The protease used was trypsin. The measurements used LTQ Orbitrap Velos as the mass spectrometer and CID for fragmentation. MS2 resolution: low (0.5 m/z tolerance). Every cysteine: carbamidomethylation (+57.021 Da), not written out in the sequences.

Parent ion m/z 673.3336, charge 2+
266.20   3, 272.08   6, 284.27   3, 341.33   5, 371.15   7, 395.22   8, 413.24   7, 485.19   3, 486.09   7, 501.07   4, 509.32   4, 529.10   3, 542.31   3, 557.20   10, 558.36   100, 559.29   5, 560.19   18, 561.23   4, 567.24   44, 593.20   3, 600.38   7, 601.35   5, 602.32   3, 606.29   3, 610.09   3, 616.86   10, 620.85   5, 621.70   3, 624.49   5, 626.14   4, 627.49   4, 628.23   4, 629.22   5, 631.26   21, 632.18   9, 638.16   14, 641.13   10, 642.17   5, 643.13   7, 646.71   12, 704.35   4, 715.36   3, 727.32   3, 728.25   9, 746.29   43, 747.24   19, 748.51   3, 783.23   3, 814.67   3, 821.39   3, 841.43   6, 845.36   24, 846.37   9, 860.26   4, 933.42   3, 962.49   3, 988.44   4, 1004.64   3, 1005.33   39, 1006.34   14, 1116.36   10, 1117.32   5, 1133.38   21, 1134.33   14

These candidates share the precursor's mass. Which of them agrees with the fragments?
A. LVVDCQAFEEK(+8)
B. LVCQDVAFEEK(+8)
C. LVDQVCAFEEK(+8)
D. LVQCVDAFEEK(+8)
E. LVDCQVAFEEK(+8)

D

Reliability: high
Peak labels: 558.36: y9-18^2; 567.24: y9^2; 746.29: y6; 1005.33: y8; 845.36: y7; 631.26: y5; 1133.38: y9; 747.24: y6 iso1; 560.19: y4; 1006.34: y8 iso1; 1134.33: y9 iso1; 1116.36: y9-17; 616.86: y10^2; 846.37: y7 iso1; 632.18: y5 iso1; 728.25: y6-18; 395.22: y3-18; 600.38: b5; 413.24: y3; 1117.32: y9-17 iso1; 341.33: b3; 988.44: y8-17; 561.23: y4 iso1; 501.07: b4; 284.27: y2; 542.31: y4-18; 715.36: b6; 933.42: b8; 266.20: y2-18